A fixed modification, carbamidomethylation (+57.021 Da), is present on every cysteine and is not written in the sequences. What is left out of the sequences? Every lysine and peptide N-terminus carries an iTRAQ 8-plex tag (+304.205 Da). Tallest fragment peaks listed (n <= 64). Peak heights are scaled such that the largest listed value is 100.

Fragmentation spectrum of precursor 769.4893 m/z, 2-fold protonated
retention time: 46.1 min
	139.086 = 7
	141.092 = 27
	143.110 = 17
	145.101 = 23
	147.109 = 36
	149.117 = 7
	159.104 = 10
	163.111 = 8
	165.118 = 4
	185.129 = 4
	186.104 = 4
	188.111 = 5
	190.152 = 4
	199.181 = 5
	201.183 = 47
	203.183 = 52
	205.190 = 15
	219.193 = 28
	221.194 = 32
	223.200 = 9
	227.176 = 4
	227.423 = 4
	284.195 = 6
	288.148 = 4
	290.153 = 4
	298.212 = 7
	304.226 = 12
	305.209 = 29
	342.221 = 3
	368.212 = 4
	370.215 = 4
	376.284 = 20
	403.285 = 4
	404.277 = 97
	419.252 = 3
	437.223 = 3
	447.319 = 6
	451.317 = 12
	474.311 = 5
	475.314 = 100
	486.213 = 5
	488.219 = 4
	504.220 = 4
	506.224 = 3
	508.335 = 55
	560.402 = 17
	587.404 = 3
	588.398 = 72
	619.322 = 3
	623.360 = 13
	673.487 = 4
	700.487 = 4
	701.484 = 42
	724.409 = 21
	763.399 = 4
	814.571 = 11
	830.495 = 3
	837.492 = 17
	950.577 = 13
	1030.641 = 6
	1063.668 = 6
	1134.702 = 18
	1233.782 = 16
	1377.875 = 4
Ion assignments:
185.129: int(AI)
199.181: int(II-CO)
227.176: int(II)
298.212: int(AII)
305.209: whole tag
376.284: a1
404.277: b1
419.252: y5++
447.319: a2
451.317: y1
475.314: b2
508.335: y2
560.402: a3
588.398: b3
623.360: y3
673.487: a4
701.484: b4
724.409: y4
814.571: b5
837.492: y5
950.577: y6
1030.641: b7
1063.668: y7
1134.702: y8
Proposed peptide: VAIIITDGK
Confidence: 0.99
Modified residues: only the fixed ones; Calculated monoisotopic mass: 1536.9701 Da; Error: -3.9 ppm; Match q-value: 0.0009; Taxon: Capra hircus; Neutral mass: 1536.964 Da; Stretches of unproven order: none

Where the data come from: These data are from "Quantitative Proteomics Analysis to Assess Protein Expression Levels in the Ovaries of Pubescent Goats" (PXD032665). The analysed material came from Capra hircus. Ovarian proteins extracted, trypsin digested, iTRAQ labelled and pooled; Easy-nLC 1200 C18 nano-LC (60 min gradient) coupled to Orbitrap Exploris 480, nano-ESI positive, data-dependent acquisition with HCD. Sample details: strain: Anhui white goat; material: ovary; itraq mix: prepubertal and pubertal ovaries. Proteins were subjected to digestion with trypsin.